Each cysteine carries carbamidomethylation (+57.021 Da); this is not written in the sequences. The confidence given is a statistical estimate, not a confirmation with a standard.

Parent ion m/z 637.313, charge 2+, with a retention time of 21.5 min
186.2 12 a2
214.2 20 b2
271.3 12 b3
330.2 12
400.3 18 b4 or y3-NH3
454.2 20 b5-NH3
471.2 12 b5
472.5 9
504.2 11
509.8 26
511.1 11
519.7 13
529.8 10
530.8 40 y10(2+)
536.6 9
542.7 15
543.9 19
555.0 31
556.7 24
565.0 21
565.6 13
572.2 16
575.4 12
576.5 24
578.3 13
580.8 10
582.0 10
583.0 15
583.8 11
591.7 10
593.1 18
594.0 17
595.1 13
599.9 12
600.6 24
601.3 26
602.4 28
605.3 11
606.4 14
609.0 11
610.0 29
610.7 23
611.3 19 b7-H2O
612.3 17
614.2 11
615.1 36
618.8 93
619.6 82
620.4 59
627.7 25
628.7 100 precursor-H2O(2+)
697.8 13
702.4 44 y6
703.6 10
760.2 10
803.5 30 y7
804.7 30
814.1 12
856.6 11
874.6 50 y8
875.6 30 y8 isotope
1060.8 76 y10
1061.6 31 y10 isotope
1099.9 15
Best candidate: NVGEATGNNELR (near certain, 99%)
Calculated mass: 1272.6058 Da | Intensity explained: 34% | Backbone bonds with an ion: 5 of 11 | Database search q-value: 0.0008 | Precursor neutral mass: 1272.611 Da

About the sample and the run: Proteins were proteolysed with trypsin. Run on LTQ Orbitrap Elite. Low-resolution MS/MS; allow 0.5 m/z on fragment masses.